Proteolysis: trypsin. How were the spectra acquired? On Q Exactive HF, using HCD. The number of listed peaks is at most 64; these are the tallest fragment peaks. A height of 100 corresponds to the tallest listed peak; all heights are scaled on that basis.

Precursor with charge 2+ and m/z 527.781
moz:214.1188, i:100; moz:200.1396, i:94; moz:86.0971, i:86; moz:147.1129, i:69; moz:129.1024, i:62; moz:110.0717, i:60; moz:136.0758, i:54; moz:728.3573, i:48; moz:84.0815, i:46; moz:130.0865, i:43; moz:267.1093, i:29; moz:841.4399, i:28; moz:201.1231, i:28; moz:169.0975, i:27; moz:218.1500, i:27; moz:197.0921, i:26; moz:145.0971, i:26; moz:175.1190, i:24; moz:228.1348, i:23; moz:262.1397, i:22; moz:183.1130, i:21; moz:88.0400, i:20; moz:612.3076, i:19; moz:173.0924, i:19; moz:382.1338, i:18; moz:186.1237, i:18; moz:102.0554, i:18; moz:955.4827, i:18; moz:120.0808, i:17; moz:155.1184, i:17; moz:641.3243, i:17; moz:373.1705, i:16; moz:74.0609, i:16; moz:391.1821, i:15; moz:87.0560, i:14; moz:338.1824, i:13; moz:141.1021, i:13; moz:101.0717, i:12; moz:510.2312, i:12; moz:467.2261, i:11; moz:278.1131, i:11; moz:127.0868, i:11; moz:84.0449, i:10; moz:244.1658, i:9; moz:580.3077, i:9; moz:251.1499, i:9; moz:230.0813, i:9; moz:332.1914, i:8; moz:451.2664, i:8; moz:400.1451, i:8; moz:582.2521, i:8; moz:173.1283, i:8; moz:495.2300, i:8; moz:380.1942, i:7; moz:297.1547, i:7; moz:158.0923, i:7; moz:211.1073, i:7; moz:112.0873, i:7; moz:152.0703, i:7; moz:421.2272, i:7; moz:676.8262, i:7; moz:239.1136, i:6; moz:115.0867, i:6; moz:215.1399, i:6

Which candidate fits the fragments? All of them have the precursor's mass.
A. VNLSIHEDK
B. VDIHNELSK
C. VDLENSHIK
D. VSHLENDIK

VNLSIHEDK, listed as A. Matched b and y fragment ions: 9 for A, 2 for B, 2 for C and 2 for D.

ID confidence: 0.99
Ion assignments: 147.1129 is y1 | 262.1397 is y2 | 391.1821 is y3 | 641.3243 is y5 | 728.3573 is y6 | 841.4399 is y7 | 421.2272 is y7++ | 955.4827 is y8 | 214.1188 is b2 | 129.1024 is y1-H2O | 130.0865 is y1-NH3 | 373.1705 is y3-H2O | 510.2312 is y4-H2O | 197.0921 is b2-NH3 | 186.1237 is a2 | 173.1283 is int(LS-CO) | 183.1130 is int(LS-H2O) | 200.1396 is int(NL-CO) | 201.1231 is int(LS) | 228.1348 is int(NL) | 239.1136 is int(HE-CO) | 251.1499 is int(IH) | 267.1093 is int(HE) | 338.1824 is int(SIH) | 380.1942 is int(IHE) | 382.1338 is int(HED) | 451.2664 is int(LSIH) | 467.2261 is int(SIHE) | 84.0449 is Imm-E-H2O | 84.0815 is Imm-K-NH3 | 86.0971 is Imm-L/I | 87.0560 is Imm-N | 88.0400 is Imm-D | 102.0554 is Imm-E | 110.0717 is Imm-H